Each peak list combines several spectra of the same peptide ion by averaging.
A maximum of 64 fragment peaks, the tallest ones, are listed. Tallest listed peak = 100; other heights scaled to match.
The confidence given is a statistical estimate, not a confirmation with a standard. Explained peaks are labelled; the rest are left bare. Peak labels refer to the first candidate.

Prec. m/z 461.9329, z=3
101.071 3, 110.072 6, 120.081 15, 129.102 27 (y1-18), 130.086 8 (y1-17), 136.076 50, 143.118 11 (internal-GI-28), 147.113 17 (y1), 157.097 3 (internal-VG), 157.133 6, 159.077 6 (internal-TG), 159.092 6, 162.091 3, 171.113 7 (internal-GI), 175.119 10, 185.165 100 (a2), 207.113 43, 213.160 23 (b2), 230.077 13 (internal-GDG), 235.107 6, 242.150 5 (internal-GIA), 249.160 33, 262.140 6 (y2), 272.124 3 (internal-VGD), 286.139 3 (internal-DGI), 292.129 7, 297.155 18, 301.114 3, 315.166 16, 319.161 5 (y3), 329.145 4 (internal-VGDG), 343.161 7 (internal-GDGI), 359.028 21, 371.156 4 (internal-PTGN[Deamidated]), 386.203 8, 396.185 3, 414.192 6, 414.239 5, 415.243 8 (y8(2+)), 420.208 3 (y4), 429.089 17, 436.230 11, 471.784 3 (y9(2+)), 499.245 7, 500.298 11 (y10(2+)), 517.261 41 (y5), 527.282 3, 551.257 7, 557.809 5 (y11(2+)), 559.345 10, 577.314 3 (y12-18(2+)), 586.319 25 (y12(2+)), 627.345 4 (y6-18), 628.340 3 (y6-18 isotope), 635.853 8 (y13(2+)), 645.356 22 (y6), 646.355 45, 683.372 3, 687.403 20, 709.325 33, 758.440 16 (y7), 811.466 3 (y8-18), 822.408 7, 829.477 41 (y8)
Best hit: IVGDGIAIKPTGN[Deamidated]K - confident, 99%
Modified residues: deamidation on N13 | Elemental formula: C61H106N16O20 | Calculated mass: 1382.7769 Da | Organism: Escherichia coli

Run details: Source organism: Escherichia coli. The peptide ions were fragmented by HCD.